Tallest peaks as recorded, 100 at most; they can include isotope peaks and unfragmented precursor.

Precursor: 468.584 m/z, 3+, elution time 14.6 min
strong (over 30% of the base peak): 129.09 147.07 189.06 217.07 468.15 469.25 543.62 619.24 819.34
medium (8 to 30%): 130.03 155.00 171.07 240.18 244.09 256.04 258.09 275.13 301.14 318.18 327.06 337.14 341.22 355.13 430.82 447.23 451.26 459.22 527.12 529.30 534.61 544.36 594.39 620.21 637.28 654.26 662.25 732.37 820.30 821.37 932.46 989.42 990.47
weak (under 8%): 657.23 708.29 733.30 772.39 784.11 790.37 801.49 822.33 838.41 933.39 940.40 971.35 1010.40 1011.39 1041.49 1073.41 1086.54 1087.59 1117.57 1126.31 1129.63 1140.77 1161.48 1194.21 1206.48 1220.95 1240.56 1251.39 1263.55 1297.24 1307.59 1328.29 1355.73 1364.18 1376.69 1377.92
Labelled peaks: 147.07: y1 +K; 275.13: y2 +K; 447.23: y4 +TA; 619.24: y6 +GD; 732.37: y7 +I; 819.34: y8 +S; 932.46: y9 +L; 989.42: y10 +G; 1086.54: y11 +P; 543.62: y11^2; 594.39: y12^2 +T; 217.07: b2 +SE; 318.18: b3 +T; 337.14: b7^2; 129.09: y1-H2O; 258.09: y2-NH3; 801.49: y8-H2O; 654.26: b7-H2O; 189.06: a2; 620.21: y6+i; 733.30: y7+i; 820.30: y8+i; 933.39: y9+i; 990.47: y10+i
Best match: SETPGLSIGDTAKK
Match probability: 0.99
Other candidates: none
Mods: none | Bonds covered: 10 of 13 | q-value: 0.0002 | Observed mass: 1402.730 Da

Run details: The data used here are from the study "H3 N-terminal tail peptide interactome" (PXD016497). Source species: Xenopus laevis. Experimental condition: material: egg extract; extract: biotinylated H3.3 N-terminal tail peptide pull-down, streptavidin beads. Proteolytic enzyme: trypsin. Spectra were recorded on Orbitrap Fusion using HCD fragmentation. Fragment masses are of low resolution, good to about 0.5 m/z.